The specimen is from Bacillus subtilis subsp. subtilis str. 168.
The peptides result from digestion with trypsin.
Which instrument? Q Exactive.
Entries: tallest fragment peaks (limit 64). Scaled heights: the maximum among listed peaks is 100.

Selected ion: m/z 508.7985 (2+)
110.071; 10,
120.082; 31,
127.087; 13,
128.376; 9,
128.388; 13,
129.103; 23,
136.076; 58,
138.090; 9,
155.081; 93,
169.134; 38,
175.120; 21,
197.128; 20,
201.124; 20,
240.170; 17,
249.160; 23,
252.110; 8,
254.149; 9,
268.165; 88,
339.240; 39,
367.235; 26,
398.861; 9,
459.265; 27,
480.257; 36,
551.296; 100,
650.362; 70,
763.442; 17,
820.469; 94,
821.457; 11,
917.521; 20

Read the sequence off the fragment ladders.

The uncharged mass of the precursor at m/z 508.7985 (2+) is 1015.582 Da.

y ladder, starting at 19.018 for water plus a proton, read from the C-terminus:
y1 175.120: +156.102 = R
y ion 480.257: +305.137 = a stretch of undetermined residues
y ion 551.296: +71.039 = A
y ion 650.362: +99.066 = V
y ion 763.442: +113.080 = L/I
y ion 820.469: +57.027 = G
y ion 917.521: +97.052 = P
From the final y ion to the whole peptide (MH+): 99.07 = V

In the b series, reading runs from the N-terminus and begins at a proton (1.007):
b2 197.128: +196.121 = a gap consistent with P + V
b3 254.149: +57.021 = G
b4 367.235: +113.086 = L/I

These singly charged ions give only part of the sequence: VPGLVA<305.137>R. Mass does not tell L from I, so L stands for either.

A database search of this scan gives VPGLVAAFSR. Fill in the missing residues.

The gap of 305.137 is AFS, calculated 305.138.
Calculated mass 1015.581 Da; observed 1015.582 Da.

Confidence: secure
Interpreted peaks: 551.296 y5 | 820.469 y8 | 155.081 internal PG | 268.165 internal PGL | 650.362 y6 | 339.240 a4 | 169.134 a2 | 480.257 y4 | 120.082 immonium F | 459.265 y9++ | 367.235 b4 | 175.120 y1 | 197.128 b2 | 917.521 y9 | 763.442 y7 | 127.087 internal PG-CO | 254.149 b3